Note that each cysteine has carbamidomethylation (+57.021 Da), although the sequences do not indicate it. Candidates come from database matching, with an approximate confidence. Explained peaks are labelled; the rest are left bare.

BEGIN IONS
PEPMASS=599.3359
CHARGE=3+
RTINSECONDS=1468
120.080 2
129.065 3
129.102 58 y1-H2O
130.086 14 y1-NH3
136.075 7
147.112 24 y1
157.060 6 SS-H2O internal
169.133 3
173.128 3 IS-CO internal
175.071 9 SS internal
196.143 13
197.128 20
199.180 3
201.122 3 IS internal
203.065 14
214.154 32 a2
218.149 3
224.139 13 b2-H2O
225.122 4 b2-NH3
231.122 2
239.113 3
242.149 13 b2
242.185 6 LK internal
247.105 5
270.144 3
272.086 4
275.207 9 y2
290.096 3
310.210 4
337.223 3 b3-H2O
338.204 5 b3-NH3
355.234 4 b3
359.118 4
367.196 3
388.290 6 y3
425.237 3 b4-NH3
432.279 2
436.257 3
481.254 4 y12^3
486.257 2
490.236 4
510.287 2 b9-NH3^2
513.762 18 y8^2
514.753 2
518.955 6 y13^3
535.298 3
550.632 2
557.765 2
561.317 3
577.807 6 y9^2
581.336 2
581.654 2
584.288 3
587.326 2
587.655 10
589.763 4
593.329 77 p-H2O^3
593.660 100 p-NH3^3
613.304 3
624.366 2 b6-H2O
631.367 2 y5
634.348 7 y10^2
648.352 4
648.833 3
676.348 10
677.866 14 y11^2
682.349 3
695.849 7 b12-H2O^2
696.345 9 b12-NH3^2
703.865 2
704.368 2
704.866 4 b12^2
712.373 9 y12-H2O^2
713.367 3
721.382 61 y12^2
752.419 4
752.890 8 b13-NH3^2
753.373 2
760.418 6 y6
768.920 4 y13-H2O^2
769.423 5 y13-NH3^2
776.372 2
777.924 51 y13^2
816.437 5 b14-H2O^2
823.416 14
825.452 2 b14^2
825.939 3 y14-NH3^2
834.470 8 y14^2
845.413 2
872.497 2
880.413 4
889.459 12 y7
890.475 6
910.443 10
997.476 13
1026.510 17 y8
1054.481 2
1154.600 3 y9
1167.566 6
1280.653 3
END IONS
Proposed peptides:
1) QLISSLKHEENELKK: 99%
Formula: C78H134N22O26
Theoretical neutral mass: 1794.9840 Da
Precursor mass error: +1.1 ppm
Bonds covered: 13 of 14
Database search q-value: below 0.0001
Protein's organism: Caenorhabditis elegans
Precursor neutral mass: 1794.986 Da
Order not shown by the fragments: N11-E12

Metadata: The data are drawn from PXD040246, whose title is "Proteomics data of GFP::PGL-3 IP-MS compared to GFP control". In terms of species, the sample is from Caenorhabditis elegans. Recorded for this sample: material: embryos; treatment: heat stress (26 °C); extract: GFP-Trap immunoprecipitation. Protein digestion was performed with trypsin. These are HCD spectra acquired on Orbitrap Exploris 480.